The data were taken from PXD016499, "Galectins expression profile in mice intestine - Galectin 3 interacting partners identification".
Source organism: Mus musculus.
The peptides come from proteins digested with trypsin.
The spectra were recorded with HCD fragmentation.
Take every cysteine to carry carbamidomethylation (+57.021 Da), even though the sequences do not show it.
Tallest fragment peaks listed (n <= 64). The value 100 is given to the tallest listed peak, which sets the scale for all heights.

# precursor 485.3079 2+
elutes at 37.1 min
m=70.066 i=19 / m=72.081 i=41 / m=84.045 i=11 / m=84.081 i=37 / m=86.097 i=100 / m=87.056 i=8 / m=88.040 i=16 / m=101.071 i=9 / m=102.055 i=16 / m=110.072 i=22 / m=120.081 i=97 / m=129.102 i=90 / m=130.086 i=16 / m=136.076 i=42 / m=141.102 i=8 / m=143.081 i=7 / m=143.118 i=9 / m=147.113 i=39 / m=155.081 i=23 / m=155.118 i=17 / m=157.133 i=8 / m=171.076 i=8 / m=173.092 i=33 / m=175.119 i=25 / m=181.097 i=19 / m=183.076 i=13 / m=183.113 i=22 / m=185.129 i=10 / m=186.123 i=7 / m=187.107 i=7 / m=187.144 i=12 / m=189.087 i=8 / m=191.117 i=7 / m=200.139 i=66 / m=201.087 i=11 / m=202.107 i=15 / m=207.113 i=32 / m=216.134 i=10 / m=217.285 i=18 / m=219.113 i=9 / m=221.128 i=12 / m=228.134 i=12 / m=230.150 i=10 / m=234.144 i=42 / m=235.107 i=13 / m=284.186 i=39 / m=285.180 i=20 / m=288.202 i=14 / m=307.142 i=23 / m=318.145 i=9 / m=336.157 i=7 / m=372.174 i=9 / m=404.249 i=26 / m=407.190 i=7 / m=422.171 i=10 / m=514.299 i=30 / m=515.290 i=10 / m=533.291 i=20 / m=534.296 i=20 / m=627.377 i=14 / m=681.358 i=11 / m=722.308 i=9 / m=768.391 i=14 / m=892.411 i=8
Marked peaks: 175.12 y1 +R, 288.20 y2 +L, 514.30 y4 +PE, 627.38 y5 +L, 187.14 a2, 70.07 immonium P, 84.05 immonium E-H2O, 84.08 immonium K-NH3, 86.10 immonium L/I, 102.06 immonium E
Candidates, best first: {"ITKLPELR": 0.98}
PTMs: none
Molecular formula: C44H80N12O12
Mass error: -0.6 ppm
Matched intensity: 20%
Backbone bonds with an ion: 4 of 7
Precursor neutral mass: 968.601 Da
Order taken from the database: I1-K3, P5-E6